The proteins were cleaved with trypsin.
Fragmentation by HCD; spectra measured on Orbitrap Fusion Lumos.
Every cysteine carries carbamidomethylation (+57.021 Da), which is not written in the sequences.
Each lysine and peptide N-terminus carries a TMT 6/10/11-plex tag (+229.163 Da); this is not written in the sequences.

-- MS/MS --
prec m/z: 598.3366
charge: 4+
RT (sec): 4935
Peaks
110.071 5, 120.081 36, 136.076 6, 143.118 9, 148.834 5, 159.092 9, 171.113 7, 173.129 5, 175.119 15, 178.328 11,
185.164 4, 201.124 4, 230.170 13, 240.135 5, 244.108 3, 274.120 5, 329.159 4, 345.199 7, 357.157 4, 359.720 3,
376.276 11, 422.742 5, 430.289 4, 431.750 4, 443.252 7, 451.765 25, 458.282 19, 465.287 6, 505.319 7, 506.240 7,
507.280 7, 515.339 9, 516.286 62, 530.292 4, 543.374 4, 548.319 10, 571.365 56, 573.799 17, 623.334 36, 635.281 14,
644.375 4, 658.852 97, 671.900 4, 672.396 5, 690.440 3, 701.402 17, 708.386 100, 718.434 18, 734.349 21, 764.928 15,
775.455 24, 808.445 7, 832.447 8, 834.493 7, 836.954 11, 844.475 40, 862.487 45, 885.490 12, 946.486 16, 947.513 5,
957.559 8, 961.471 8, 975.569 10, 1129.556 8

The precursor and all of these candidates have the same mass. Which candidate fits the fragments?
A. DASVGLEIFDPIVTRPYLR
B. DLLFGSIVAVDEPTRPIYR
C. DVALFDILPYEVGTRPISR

B, sequence DLLFGSIVAVDEPTRPIYR.

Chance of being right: 99%
Peak identities:
- 175.119: y1
- 548.319: y4
- 451.765: y7^2
- 516.286: y8^2
- 573.799: y9^2
- 623.334: y10^2
- 658.852: y11^2
- 708.386: y12^2
- 764.928: y13^2
- 808.445: y14^2
- 836.954: y15^2
- 345.199: b1
- 458.282: b2
- 571.365: b3
- 718.434: b4
- 775.455: b5
- 862.487: b6
- 975.569: b7
- 885.490: y7-17
- 443.252: y7-17^2
- 507.280: y8-18^2
- 1129.556: y9-17
- 844.475: b6-18
- 957.559: b7-18
- 430.289: a2
- 543.374: a3
- 690.440: a4
- 834.493: a6
- 143.118: int. VA-28
- 171.113: int. VA
- 173.129: int. SI-28
- 201.124: int. SI
- 120.081: immonium F
- 136.076: immonium Y
- 230.170: intact tag